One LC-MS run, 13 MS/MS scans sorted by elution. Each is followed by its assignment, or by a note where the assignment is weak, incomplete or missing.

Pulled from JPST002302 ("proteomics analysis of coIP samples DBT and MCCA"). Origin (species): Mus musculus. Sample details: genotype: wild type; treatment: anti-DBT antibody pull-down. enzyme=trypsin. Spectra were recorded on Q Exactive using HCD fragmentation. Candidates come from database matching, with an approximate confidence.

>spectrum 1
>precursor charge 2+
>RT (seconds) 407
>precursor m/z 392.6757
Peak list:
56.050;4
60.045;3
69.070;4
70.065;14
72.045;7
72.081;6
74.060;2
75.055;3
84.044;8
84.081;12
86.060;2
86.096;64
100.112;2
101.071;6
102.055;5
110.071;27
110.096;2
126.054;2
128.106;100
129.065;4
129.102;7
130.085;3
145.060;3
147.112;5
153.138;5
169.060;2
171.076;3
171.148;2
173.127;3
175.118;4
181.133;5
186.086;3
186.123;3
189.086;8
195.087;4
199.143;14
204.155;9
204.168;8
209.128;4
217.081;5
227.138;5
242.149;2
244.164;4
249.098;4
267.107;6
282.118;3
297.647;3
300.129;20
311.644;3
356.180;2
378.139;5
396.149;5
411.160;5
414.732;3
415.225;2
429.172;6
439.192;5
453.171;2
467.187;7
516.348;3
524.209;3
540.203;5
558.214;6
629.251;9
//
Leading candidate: [+42.0106]-LAEEHGS
Estimated confidence: fairly high
Lower-ranked matches: -
Ions assigned: 60.045 (imm S) | 84.044 (imm E-H2O) | 86.096 (imm L/I) | 102.055 (imm E) | 110.071 (imm H) | 128.106 (a1+) | 145.060 (y2-H2O+) | 195.087 (HG internal) | 199.143 (a2+) | 209.128 (b2-H2O+) | 227.138 (b2+) | 249.098 (EH-H2O internal) | 267.107 (EH internal) | 282.118 (y3-H2O+) | 300.129 (y3+) | 311.644 (b5++) | 356.180 (b3+) | 378.139 (EEH-H2O internal) | 396.149 (EEH internal) | 411.160 (y4-H2O+) | 429.172 (y4+) | 453.171 (EEHG internal) | 467.187 (AEEH internal) | 540.203 (y5-H2O+) | 558.214 (y5+) | 629.251 (y6+)

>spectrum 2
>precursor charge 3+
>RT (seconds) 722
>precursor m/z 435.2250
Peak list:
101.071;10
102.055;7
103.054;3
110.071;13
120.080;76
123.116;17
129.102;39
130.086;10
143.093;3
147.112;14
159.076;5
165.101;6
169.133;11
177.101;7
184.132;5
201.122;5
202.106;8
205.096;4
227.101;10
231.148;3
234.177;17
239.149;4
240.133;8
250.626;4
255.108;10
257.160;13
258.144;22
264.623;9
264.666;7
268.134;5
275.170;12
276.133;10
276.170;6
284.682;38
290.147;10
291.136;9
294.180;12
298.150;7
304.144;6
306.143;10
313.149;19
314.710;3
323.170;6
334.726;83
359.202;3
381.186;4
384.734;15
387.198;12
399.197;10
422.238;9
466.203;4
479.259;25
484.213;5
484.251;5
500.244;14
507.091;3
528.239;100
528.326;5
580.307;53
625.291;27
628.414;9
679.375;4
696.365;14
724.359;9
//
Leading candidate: [+26.0157]-DRTEPVTGFQK
Estimated confidence: medium
Lower-ranked matches: -
Ions assigned: 101.071 (imm Q) | 102.055 (imm E) | 120.080 (imm F) | 129.102 (y1-H2O+) | 130.086 (y1-NH3+) | 147.112 (y1+) | 159.076 (TG internal) | 177.101 (GF-CO internal) | 201.122 (VT internal) | 205.096 (GF internal) | 227.101 (EP internal) | 240.133 (y4++) | 257.160 (y2-H2O+) | 258.144 (y2-NH3+) | 264.623 (b4++) | 275.170 (y2+) | 276.133 (FQ internal) | 298.150 (b2+) | 304.144 (b5-H2O++) | 306.143 (TGF internal) | 313.149 (b5++) | 381.186 (b3-H2O+) | 387.198 (RTE internal) | 399.197 (b3+) | 422.238 (y3+) | 479.259 (y4+) | 484.251 (RTEP internal) | 500.244 (a4+) | 528.239 (b4+) | 580.307 (y5+) | 625.291 (b5+) | 679.375 (y6+) | 696.365 (a6+) | 724.359 (b6+)

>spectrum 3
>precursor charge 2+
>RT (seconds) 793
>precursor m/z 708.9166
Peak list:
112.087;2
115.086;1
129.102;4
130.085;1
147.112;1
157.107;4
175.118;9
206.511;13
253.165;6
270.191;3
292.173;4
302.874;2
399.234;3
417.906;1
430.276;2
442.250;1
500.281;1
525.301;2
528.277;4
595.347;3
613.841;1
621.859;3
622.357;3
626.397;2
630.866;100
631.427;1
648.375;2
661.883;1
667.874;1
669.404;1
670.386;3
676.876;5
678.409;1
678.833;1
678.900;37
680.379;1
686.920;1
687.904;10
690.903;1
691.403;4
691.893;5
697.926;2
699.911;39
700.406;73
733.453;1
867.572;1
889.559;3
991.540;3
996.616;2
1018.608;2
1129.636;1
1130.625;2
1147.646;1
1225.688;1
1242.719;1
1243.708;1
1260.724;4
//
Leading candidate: LREELKPVALAR with a sodium ion in place of a proton (+21.982 Da); the site is not settled
Estimated confidence: medium
Lower-ranked matches: -
Ions assigned: 112.087 (imm R-NH3) | 157.107 (y1-H2O+) | 175.118 (y1+) | 253.165 (b2-NH3+) | 270.191 (b2+) | 399.234 (b3+) | 430.276 (y4+) | 621.859 (b11++) | 622.357 (b11++ isotope) | 626.397 (y6+) | 699.911 (p-H2O++) | 700.406 (p-NH3++) | 867.572 (y8+) | 1018.608 (y9+) | 1129.636 (y10-H2O+) | 1130.625 (y10-NH3+) | 1147.646 (y10+) | 1225.688 (b11-NH3+) | 1242.719 (b11+)

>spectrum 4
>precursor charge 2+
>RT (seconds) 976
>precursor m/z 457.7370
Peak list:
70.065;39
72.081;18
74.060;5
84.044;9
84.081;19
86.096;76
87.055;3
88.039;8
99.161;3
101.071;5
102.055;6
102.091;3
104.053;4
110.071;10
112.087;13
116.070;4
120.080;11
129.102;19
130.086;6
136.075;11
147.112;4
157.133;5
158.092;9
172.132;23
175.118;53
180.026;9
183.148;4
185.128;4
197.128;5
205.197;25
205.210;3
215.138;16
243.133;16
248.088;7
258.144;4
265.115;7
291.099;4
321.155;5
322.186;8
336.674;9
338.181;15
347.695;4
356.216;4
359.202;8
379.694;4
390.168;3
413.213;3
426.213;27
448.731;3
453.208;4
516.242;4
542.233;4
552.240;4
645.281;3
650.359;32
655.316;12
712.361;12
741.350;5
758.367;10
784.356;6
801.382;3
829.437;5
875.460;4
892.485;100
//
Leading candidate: LELAQYR with a sodium ion in place of a proton (+21.982 Da) (unlocalised)
Estimated confidence: fairly high
Lower-ranked matches: -
Ions assigned: 84.044 (imm Q-NH3) | 86.096 (imm L/I) | 101.071 (imm Q) | 112.087 (imm R-NH3) | 136.075 (imm Y) | 158.092 (y1-NH3+) | 175.118 (y1+) | 265.115 (b2+) | 321.155 (y2-NH3+) | 338.181 (y2+) | 448.731 (p-H2O++) | 650.359 (y5+) | 784.356 (y6-NH3+) | 801.382 (y6+)

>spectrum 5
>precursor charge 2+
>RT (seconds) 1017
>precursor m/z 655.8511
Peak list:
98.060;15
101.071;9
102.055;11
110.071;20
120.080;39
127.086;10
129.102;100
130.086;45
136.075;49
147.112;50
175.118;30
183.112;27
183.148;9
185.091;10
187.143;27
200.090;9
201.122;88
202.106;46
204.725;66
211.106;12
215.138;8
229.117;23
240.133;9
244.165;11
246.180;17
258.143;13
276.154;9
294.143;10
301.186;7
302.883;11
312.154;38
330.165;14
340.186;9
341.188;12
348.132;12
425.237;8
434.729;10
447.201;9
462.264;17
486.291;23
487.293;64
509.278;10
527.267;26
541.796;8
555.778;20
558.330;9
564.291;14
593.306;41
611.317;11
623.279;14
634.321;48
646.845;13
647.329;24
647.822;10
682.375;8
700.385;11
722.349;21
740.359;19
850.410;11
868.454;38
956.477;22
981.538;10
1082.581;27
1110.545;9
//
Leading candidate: EVTIKEW[+15.9949]YVK
Estimated confidence: medium
Lower-ranked matches: -
Ions assigned: 102.055 (a1+) | 129.102 (y1-H2O+) | 130.086 (y1-NH3+) | 136.075 (imm Y) | 147.112 (y1+) | 201.122 (a2+) | 211.106 (b2-H2O+) | 229.117 (b2+) | 246.180 (y2+) | 312.154 (b3-H2O+) | 330.165 (b3+) | 425.237 (b4-H2O+) | 434.729 (y6++) | 541.796 (y8++) | 593.306 (y4-H2O+) | 611.317 (y4+) | 623.279 (KEW[+15.9949]Y internal) | 646.845 (p-H2O++) | 682.375 (b6-H2O+) | 700.385 (b6+) | 722.349 (y5-H2O+) | 740.359 (y5+) | 868.454 (y6+) | 981.538 (y7+) | 1082.581 (y8+)

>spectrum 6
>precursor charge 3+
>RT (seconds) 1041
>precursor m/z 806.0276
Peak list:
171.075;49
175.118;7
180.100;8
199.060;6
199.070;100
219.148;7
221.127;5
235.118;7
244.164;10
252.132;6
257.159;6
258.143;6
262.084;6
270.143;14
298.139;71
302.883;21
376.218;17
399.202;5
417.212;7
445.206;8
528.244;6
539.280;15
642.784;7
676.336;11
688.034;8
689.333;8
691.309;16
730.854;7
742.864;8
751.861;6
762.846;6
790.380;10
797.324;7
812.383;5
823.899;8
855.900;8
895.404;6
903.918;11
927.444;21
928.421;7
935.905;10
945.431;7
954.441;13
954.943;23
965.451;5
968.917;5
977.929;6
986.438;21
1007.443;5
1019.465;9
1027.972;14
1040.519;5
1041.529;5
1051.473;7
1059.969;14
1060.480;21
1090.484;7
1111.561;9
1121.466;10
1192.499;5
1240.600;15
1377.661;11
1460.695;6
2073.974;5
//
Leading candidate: [+26.0157]-GDVFTC[+57.0215]SVM[+15.9949]HEALHNHYTQK
Estimated confidence: fairly high
Lower-ranked matches: -
Ions assigned: 171.075 (a2+) | 180.100 (y3-NH3++) | 199.070 (b2+) | 257.159 (y2-H2O+) | 258.143 (y2-NH3+) | 262.084 (TC[+57.0215] internal) | 270.143 (y4++) | 298.139 (b3+) | 376.218 (y3+) | 417.212 (a4+) | 445.206 (b4+) | 528.244 (b5-H2O+) | 539.280 (y4+) | 676.336 (y5+) | 689.333 (y11++) | 730.854 (y12-CH4SO++) | 762.846 (y12++) | 790.380 (y6+) | 812.383 (y13++) | 823.899 (y14-CH4SO++) | 855.900 (y14++) | 903.918 (y15-CH4SO++) | 927.444 (y7+) | 935.905 (y15++) | 954.441 (y16-CH4SO++) | 954.943 (y16-CH4SO++ isotope) | 977.929 (y16-NH3++) | 986.438 (y16++) | 1027.972 (y17-CH4SO++) | 1040.519 (y8+) | 1041.529 (y8+ isotope) | 1059.969 (y17++) | 1060.480 (y17++ isotope) | 1111.561 (y9+) | 1240.600 (y10+) | 1377.661 (y11+) | 1460.695 (y12-CH4SO+)

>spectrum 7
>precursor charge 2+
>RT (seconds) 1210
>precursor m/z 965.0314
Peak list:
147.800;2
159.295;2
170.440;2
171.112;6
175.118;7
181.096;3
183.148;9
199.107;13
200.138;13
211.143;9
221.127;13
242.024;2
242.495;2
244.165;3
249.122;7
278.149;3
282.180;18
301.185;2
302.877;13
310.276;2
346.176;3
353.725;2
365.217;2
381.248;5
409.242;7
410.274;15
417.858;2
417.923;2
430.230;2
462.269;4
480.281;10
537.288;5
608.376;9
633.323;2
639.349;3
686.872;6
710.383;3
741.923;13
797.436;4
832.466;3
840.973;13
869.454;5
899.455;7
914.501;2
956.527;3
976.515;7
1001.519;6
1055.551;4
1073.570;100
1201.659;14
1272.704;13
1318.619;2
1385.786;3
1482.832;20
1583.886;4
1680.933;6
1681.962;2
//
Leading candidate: TFPTPIAKPPVFTGK[+57.0215]DR
Estimated confidence: medium
Lower-ranked matches: -
Ions assigned: 171.112 (PT-CO internal) | 175.118 (y1+) | 181.096 (PT-H2O internal) | 183.148 (PI-CO internal) | 199.107 (PT internal) | 200.138 (AK internal) | 211.143 (PI internal) | 221.127 (a2+) | 249.122 (b2+) | 282.180 (PIA internal) | 346.176 (b3+) | 409.242 (PTPI internal) | 410.274 (PIAK internal) | 480.281 (PTPIA internal) | 537.288 (y9++) | 608.376 (PTPIAK internal) | 633.323 (y5+) | 639.349 (b6-H2O+) | 710.383 (b7-H2O+) | 741.923 (y13++) | 832.466 (y15-NH3++) | 840.973 (y15++) | 869.454 (b16-NH3++) | 914.501 (y16++) | 976.515 (y8+) | 1055.551 (y9-H2O+) | 1073.570 (y9+) | 1201.659 (y10+) | 1272.704 (y11+) | 1385.786 (y12+) | 1482.832 (y13+) | 1583.886 (y14+) | 1680.933 (y15+)

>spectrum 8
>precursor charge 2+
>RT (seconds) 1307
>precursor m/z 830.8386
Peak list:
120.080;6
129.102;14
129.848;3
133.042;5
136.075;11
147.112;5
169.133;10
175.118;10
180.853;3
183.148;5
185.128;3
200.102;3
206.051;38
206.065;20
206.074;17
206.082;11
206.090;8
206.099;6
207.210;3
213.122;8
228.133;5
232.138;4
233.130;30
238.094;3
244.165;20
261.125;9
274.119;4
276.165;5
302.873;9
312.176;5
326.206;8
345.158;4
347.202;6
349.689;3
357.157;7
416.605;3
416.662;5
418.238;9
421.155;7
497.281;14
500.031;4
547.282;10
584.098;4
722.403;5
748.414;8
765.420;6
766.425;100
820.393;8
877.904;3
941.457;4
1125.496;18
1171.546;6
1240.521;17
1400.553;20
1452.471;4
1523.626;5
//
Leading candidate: M[+15.9949]LC[+57.0215]DSW[+31.9898]C[+57.0215]IEAATR
Estimated confidence: fairly high
Lower-ranked matches: -
Ions assigned: 133.042 (imm C(cam)) | 175.118 (y1+) | 233.130 (a2+) | 261.125 (b2+) | 276.165 (y2+) | 347.202 (y3+) | 357.157 (b3-CH4SO+) | 418.238 (y4+) | 421.155 (b3+) | 547.282 (y5+) | 820.393 (y7+) | 1125.496 (y9+) | 1240.521 (y10+) | 1400.553 (y11+)

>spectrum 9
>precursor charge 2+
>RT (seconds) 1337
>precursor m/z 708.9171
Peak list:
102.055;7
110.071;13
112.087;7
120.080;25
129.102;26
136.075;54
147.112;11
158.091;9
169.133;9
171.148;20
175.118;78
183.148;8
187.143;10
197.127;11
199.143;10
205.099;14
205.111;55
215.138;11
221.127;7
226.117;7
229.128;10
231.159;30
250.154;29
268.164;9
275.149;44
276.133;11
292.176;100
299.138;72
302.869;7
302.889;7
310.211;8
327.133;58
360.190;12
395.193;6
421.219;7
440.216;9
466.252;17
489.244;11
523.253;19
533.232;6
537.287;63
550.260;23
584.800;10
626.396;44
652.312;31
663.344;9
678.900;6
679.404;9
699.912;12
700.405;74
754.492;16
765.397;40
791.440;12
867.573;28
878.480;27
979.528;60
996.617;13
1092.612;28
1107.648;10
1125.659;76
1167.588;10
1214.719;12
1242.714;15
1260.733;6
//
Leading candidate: unassigned

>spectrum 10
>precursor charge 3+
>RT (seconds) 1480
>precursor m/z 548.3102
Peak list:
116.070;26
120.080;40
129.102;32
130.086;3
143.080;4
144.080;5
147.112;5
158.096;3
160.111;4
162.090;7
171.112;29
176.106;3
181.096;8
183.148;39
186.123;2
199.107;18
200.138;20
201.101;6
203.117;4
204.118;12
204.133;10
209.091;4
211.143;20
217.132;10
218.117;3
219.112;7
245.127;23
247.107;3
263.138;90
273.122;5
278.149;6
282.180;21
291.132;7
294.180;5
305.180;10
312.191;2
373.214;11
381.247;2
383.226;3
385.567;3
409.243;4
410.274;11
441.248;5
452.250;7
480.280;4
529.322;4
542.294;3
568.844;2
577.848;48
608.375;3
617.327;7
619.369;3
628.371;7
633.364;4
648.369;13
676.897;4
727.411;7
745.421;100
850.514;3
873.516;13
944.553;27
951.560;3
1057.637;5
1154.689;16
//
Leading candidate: [+42.0106]-TFPTPIAKPPVFTGK
Estimated confidence: fairly high
Lower-ranked matches: -
Ions assigned: 116.070 (a1+) | 120.080 (imm F) | 129.102 (y1-H2O+) | 130.086 (y1-NH3+) | 147.112 (y1+) | 171.112 (PT-CO internal) | 181.096 (PT-H2O internal) | 183.148 (PI-CO internal) | 186.123 (y2-H2O+) | 199.107 (PT internal) | 200.138 (AK internal) | 204.133 (y2+) | 211.143 (PI internal) | 217.132 (FP-CO internal) | 218.117 (y4-NH3++) | 245.127 (FP internal) | 263.138 (a2+) | 273.122 (b2-H2O+) | 282.180 (PIA internal) | 291.132 (b2+) | 294.180 (PPV internal) | 305.180 (y3+) | 312.191 (TPI internal) | 373.214 (y7++) | 383.226 (TPIA internal) | 409.243 (PTPI internal) | 410.274 (PIAK internal) | 441.248 (PPVF internal) | 452.250 (y4+) | 480.280 (PTPIA internal) | 529.322 (y10++) | 542.294 (PPVFT internal) | 568.844 (y11-H2O++) | 577.848 (y11++) | 608.375 (PTPIAK internal) | 619.369 (y12-H2O++) | 628.371 (y12++) | 648.369 (y6+) | 676.897 (y13++) | 727.411 (y7-H2O+) | 745.421 (y7+) | 873.516 (y8+) | 944.553 (y9+) | 1057.637 (y10+) | 1154.689 (y11+)

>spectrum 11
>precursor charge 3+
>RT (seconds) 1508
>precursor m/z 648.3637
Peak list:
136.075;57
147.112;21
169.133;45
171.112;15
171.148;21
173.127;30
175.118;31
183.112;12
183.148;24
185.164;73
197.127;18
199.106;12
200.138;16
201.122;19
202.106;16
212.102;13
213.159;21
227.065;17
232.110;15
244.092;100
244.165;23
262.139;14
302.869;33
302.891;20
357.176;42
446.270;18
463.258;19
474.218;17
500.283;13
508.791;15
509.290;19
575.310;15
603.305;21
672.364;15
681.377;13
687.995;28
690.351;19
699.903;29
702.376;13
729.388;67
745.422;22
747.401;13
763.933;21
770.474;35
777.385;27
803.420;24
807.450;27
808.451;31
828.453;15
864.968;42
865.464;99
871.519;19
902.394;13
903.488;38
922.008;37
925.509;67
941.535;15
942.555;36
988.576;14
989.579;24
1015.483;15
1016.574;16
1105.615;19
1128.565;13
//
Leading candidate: DQLLLGPTYATPK[+57.0215]VLEK
Estimated confidence: medium
Lower-ranked matches: -
Ions assigned: 136.075 (imm Y) | 147.112 (y1+) | 227.065 (b2-NH3+) | 244.092 (b2+) | 357.176 (b3+) | 672.364 (y12-NH3++) | 770.474 (y6+) | 871.519 (y7+) | 942.555 (y8+) | 1105.615 (y9+)

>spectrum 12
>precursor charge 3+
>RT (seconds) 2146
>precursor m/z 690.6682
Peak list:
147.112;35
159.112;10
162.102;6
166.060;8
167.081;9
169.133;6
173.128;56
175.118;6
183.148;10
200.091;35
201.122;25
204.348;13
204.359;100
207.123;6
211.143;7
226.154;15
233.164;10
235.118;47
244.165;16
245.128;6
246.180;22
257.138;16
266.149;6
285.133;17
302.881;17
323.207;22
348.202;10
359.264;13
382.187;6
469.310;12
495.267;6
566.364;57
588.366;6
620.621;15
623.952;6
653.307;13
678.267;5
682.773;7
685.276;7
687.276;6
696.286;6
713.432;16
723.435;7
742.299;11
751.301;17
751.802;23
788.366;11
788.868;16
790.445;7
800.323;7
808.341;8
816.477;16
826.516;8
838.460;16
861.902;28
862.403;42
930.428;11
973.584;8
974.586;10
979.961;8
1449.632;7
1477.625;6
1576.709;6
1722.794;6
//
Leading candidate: IPHFGYC[+57.0215]DEIDLTQLVK + a sodium ion in place of a proton (+21.982 Da) (site open)
Estimated confidence: fairly high
Lower-ranked matches: -
Ions assigned: 147.112 (y1+) | 183.148 (a2+) | 211.143 (b2+) | 244.165 (y4++) | 246.180 (y2+) | 348.202 (b3+) | 359.264 (y3+) | 382.187 (PHF internal) | 469.310 (y4-H2O+) | 495.267 (b4+) | 588.366 (y5+) | 620.621 (y15+++) | 685.276 (b11++) | 788.366 (y13++) | 788.868 (y13++ isotope) | 838.460 (y7+) | 861.902 (y14++) | 862.403 (y14++ isotope) | 930.428 (y15++) | 1722.794 (y14+)

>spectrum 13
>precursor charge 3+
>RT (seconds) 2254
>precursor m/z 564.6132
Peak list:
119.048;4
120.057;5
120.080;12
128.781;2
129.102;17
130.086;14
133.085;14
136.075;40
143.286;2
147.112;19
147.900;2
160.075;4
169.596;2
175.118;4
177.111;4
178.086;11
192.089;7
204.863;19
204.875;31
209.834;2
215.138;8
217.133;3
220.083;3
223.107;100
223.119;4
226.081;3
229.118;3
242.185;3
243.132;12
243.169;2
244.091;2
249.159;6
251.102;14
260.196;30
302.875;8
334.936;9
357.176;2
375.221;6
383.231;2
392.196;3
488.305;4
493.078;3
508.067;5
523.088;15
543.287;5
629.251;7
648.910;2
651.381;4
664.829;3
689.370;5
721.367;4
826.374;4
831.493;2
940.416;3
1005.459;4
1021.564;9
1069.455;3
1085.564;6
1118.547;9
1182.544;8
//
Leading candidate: SYLENPAFM[+15.9949]LLDLK with a sodium ion in place of a proton (+21.982 Da) (unlocalised)
Estimated confidence: fairly high
Lower-ranked matches: -
Ions assigned: 120.080 (imm F) | 129.102 (y1-H2O+) | 130.086 (y1-NH3+) | 136.075 (imm Y) | 147.112 (y1+) | 215.138 (LE-CO internal) | 223.107 (a2+) | 226.081 (EN-H2O internal) | 242.185 (y2-H2O+) | 243.132 (LE internal) | 243.169 (y2-NH3+) | 244.091 (EN internal) | 251.102 (b2+) | 260.196 (y2+) | 357.176 (LEN internal) | 543.287 (y9++) | 664.829 (y11++) | 689.370 (y12-CH4SO++) | 721.367 (y12++) | 1005.459 (b9-CH4SO+) | 1021.564 (y9-CH4SO+) | 1069.455 (b9+) | 1085.564 (y9+) | 1118.547 (b10-CH4SO+) | 1182.544 (b10+)